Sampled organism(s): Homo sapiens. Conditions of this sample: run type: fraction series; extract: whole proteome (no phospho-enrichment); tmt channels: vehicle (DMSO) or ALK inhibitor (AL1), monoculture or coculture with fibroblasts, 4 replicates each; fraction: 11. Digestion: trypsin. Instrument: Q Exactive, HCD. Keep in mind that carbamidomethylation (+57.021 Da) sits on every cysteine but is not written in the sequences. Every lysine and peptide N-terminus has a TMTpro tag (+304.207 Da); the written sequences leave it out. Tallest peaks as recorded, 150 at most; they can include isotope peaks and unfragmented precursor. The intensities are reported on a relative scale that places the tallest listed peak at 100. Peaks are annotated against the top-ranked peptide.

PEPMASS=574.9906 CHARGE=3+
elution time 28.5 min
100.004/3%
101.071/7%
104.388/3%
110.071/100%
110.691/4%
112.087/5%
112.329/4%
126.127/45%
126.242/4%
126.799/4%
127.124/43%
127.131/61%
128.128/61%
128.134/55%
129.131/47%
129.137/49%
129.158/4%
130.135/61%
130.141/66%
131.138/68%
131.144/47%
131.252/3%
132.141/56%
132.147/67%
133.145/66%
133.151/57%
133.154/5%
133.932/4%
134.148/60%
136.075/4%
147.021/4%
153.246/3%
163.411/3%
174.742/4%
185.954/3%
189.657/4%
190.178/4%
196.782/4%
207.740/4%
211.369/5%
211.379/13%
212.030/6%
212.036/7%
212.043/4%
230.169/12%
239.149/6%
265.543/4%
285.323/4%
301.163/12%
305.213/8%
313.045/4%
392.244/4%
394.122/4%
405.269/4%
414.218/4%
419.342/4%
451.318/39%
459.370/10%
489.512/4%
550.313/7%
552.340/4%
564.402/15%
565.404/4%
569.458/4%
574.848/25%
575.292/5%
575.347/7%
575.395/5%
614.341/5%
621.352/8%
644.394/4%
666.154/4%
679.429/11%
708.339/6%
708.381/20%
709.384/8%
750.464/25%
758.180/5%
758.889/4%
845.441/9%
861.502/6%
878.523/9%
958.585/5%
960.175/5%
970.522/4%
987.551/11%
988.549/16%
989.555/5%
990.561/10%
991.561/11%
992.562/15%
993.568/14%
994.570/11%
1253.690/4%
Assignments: 101.071 = immonium Q, 110.071 = immonium H, 126.127 = tag reporter, 127.124 = tag reporter, 127.131 = tag reporter, 128.128 = tag reporter, 128.134 = tag reporter, 129.131 = tag reporter, 129.137 = tag reporter, 130.135 = tag reporter, 130.141 = tag reporter, 131.138 = tag reporter, 131.144 = tag reporter, 132.141 = tag reporter, 132.147 = tag reporter, 133.145 = tag reporter, 133.151 = tag reporter, 133.154 = tag reporter, 134.148 = tag reporter, 305.213 = intact tag, 392.244 = b(1), 414.218 = b(6)-H2O 2+, 451.318 = y(1), 550.313 = b(3), 564.402 = y(2), 565.404 = y(2) isotope, 621.352 = b(4), 679.429 = y(3), 708.381 = b(5), 709.384 = b(5) isotope, 750.464 = y(4), 845.441 = b(6), 861.502 = y(5)-NH3, 878.523 = y(5)
Ranked matches:
  SASASHQADIK, near certain
Molecular formula: C61[13C]14H125N17[15N]4O24 | Monoisotopic mass: 1721.9557 Da | Explained intensity: 77% | Bond coverage: 9 of 10 | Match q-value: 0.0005